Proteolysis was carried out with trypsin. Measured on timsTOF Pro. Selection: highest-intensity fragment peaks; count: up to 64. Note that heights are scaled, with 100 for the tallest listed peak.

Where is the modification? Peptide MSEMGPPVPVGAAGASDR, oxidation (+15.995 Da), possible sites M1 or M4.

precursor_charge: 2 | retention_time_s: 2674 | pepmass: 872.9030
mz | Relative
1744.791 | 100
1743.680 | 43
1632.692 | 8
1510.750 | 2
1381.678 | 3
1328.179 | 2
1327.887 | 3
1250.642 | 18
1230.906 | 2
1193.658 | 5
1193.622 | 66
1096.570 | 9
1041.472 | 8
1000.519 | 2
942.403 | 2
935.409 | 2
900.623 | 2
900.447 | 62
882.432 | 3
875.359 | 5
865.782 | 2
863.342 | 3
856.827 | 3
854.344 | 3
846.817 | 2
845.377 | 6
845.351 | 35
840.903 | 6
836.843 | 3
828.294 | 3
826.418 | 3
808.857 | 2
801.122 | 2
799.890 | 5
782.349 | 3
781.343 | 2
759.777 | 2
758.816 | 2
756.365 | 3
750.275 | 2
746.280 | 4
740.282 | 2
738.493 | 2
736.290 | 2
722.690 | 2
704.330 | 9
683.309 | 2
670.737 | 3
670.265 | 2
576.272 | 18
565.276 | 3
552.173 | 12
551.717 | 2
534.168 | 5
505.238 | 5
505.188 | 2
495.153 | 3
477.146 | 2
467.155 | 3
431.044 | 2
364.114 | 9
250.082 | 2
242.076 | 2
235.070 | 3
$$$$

The residue carrying it is M1: M[Oxidation]SEMGPPVPVGAAGASDR. M1 accounts for b2 at 235.070, b3 at 364.114 and y15 at 1381.678, which M4 cannot do.

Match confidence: very strong
Fragment annotation: [(235.070, "b2"), (364.114, "b3"), (477.146, "b4-H2O"), (495.153, "b4"), (505.238, "y5"), (534.168, "b5-H2O"), (552.173, "b5"), (576.272, "y6"), (704.330, "y8"), (746.280, "b7"), (840.903, "p-CH4SO++"), (845.351, "b8"), (882.432, "y10-H2O"), (900.447, "y10"), (942.403, "b9"), (1041.472, "b10"), (1096.570, "y12"), (1193.622, "y13"), (1250.642, "y14"), (1381.678, "y15"), (1744.791, "p")]